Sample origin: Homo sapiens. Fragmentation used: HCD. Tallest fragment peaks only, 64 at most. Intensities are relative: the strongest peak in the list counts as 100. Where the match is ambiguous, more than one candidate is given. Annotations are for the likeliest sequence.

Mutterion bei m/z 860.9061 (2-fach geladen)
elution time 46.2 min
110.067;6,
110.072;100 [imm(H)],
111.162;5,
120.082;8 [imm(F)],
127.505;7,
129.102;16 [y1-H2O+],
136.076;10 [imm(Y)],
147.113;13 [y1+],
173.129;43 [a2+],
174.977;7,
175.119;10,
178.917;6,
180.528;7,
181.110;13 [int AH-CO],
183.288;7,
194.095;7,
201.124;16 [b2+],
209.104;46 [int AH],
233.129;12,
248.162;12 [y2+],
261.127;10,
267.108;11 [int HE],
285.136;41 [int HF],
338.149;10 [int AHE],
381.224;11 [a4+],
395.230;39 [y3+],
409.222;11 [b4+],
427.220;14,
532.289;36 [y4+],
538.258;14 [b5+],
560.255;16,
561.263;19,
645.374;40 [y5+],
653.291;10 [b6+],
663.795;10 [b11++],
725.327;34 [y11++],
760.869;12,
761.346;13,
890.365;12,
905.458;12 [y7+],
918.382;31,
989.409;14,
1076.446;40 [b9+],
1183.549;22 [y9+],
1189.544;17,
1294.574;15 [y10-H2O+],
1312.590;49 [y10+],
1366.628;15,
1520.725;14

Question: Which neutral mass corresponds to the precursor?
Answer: Computed: 1719.798 Da. Method: (m/z − 1.00728) × 2.

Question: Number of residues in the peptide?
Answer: 14 residues in total.

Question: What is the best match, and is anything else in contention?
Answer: TVAHEDYMELHFTK
Probability: 99%

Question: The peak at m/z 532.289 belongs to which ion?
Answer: m/z 532.289 = y4+; the last 4 residues (HFTK), charge 1+.

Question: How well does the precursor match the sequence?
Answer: Computed m/z 860.9036, giving +2.9 ppm error.

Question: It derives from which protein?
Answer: THO complex subunit 5 (THOC5, Q13769), residues 524 to 537.